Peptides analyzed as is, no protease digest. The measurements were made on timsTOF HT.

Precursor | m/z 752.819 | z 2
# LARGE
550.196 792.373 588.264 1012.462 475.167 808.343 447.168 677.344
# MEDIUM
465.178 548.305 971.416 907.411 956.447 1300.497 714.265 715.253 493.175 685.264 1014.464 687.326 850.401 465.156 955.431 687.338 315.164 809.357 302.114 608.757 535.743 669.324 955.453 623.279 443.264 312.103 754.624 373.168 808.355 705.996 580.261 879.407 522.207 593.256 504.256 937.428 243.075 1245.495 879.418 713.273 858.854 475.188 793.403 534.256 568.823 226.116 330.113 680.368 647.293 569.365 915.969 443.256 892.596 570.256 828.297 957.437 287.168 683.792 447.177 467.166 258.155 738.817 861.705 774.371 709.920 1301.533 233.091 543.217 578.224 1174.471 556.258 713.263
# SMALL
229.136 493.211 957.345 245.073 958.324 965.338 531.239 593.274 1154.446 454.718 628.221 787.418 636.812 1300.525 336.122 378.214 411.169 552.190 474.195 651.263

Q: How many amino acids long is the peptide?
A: Length: 14 residues.

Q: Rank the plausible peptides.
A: (-17.03)-QMSYGYDEKSAGVS (0.99)

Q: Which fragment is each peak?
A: y6 548.31; y7 677.34; y8 792.37; y9 955.43; y10 1012.46; y11^2 588.26; b3 330.11; b4 493.18; b5 550.20; b6 713.26; b7 828.30; b8 957.35; b9^2 543.22; b12 1300.53; y4-18 315.16; y8-18 774.37; y9-18 937.43; y12-17^2 623.28; b3-18 312.10; b4-18 475.17; b10-18 1154.45; b10-17^2 578.22; a3 302.11; a4 465.18; a6 685.26; int GYD 336.12; b12 13C 1301.53

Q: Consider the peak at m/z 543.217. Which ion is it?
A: The ion b9^2 accounts for m/z 543.217: the first 9 residues (QMSYGYDEK), charge 2+.

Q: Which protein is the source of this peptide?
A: Collagen alpha-1(I) chain (Col1a1, P11087), residues 152 to 165 (not unique: other genes encoding it, 1).

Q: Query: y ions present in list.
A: y6, y7, y8, y9, y10 and y11.